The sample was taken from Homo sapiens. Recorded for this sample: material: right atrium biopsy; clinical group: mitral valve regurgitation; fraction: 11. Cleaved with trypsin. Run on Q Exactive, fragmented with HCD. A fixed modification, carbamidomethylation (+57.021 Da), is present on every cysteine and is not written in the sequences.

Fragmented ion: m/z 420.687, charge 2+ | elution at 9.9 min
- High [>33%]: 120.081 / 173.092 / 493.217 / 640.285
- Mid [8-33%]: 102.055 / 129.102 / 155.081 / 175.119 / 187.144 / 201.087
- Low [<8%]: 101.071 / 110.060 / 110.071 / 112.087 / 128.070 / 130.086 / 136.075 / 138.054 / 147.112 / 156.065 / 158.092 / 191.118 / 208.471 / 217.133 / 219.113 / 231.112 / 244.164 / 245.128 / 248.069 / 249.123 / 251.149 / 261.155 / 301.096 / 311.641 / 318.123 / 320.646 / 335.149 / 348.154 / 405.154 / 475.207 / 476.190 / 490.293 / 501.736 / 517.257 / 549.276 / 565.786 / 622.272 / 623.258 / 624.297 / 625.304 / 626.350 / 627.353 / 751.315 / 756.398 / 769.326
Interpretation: AEFASCR (99%)
Formula: C34H53N11O12S
Intensity explained: 80%
Backbone bonds with an ion: 5 of 6
Protein: VPS35 endosomal protein-sorting factor-like (VPS35L, Q7Z3J2)
Protein positions: 15-21
Taxon: Homo sapiens
Order not fixed by the main ion series: A4-S5
Fragment assignments:
y1: 175.12
y2: 335.15
y4: 493.22
y5: 640.29
y5²⁺: 320.65
y6: 769.33
b2: 201.09
b3: 348.15
y1-NH3: 158.09
y2-NH3: 318.12
y3-NH3: 405.15
y4-H2O: 475.21
y4-NH3: 476.19
y5-H2O: 622.27
y5-NH3: 623.26
y5-H2O²⁺: 311.64
y6-H2O: 751.32
a2: 173.09
internal-FA-CO: 191.12
internal-FA: 219.11
internal-SC: 248.07
E immonium: 102.06
R-NH3 immonium: 112.09
F immonium: 120.08